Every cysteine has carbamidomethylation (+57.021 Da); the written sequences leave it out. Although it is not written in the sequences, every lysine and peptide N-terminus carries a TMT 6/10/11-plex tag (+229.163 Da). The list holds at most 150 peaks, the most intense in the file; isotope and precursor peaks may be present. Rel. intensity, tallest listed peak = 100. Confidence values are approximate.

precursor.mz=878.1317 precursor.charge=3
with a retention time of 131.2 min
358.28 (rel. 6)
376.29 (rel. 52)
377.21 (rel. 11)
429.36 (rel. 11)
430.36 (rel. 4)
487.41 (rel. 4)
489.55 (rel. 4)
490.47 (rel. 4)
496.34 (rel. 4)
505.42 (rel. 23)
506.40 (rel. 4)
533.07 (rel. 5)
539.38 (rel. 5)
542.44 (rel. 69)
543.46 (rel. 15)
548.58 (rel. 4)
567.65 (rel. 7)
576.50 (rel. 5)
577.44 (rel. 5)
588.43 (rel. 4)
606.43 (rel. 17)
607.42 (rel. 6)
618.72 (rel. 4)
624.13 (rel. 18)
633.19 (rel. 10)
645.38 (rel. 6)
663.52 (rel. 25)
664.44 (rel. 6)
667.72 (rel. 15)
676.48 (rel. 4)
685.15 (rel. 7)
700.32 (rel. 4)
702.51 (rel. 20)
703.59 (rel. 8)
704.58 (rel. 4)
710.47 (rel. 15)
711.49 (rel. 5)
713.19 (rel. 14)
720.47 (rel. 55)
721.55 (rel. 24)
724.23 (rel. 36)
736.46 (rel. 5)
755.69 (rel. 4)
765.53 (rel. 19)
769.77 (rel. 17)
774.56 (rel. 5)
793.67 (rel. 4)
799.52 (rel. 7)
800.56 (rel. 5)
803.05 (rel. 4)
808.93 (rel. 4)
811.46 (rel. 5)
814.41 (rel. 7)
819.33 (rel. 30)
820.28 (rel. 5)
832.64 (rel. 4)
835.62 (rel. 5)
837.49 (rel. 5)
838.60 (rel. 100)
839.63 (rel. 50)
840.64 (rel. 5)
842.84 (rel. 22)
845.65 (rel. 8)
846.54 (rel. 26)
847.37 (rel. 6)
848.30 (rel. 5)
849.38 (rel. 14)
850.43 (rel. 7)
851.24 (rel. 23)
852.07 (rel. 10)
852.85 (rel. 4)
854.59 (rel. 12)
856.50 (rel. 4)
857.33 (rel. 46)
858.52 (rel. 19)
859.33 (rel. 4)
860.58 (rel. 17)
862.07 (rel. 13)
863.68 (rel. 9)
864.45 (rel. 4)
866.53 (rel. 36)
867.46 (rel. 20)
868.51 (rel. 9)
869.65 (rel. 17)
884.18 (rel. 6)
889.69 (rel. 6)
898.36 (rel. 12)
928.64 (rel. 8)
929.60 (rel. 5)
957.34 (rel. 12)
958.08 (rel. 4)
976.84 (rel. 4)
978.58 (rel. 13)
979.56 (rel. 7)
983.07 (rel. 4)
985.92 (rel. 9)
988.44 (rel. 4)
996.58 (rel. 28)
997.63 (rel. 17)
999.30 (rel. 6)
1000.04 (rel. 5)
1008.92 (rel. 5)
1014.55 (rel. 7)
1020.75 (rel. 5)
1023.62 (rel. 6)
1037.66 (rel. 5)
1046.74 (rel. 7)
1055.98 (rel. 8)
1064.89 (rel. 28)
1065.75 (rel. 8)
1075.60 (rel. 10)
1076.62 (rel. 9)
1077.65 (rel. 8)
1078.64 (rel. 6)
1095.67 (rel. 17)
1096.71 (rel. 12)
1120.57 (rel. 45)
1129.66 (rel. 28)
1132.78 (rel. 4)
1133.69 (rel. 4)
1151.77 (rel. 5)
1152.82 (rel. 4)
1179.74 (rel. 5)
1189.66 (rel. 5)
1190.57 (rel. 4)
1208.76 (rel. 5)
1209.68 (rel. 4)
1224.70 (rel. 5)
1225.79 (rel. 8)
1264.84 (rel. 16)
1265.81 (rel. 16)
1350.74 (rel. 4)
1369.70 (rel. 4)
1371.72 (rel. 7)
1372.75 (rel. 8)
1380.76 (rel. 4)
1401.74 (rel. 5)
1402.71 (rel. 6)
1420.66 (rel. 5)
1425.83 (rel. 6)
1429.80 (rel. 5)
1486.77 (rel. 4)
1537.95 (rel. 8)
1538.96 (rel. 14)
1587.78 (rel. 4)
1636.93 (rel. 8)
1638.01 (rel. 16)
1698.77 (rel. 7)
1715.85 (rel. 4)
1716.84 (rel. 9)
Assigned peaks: 358.28 -> b1 | 376.29 -> y1 | 377.21 -> y1 M+1 | 429.36 -> b2 | 430.36 -> b2 M+1 | 487.41 -> y2-H2O | 505.42 -> y2 | 506.40 -> y2 M+1 | 542.44 -> b3 | 543.46 -> b3 M+1 | 588.43 -> y3-H2O | 606.43 -> y3 | 607.42 -> y3 M+1 | 624.13 -> b10-H2O²⁺ | 633.19 -> b10²⁺ | 663.52 -> y4 | 664.44 -> y4 M+1 | 702.51 -> y5-H2O | 703.59 -> y5-H2O M+1 | 710.47 -> b5 | 711.49 -> b5 M+1 | 713.19 -> b11²⁺ | 720.47 -> y5 | 721.55 -> y5 M+1 | 769.77 -> b12²⁺ | 819.33 -> b13²⁺ | 838.60 -> b6 | 839.63 -> b6 M+1 | 898.36 -> y14²⁺ | 957.34 -> b15²⁺ | 978.58 -> y7-H2O | 985.92 -> b16²⁺ | 996.58 -> y7 | 1064.89 -> b18²⁺ | 1095.67 -> y8 | 1096.71 -> y8 M+1 | 1133.69 -> b9-H2O | 1151.77 -> b9 | 1152.82 -> b9 M+1 | 1208.76 -> y9 | 1209.68 -> y9 M+1 | 1264.84 -> b10 | 1537.95 -> b12 | 1636.93 -> b13
Best match: QALPAQPESLCIVEM(+15.99)GGTEK
Match probability: 0.99
Modified residues: oxidation on M15 | Calculated mass: 2631.3654 Da | Explained intensity: 46% | Cleavages seen: 15 of 19 | Specificity: one end was not made by the enzyme | Stretches of unproven order: P4-A5, P7-S9, E14-M15

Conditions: Material from Homo sapiens was analysed. The sample: run type: fraction series; strain: Jurkat; material: cells; health: T-cell acute lymphoblastic leukemia cell line; time: 4 hours; tmt channels: vehicle (DMSO) x3, ALV1 1 µM, ALV2 1 µM; fraction: 18. Protease: trypsin. Fragment spectra were generated by CID and measured on Orbitrap Fusion Lumos. Fragment tolerance: 0.5 m/z.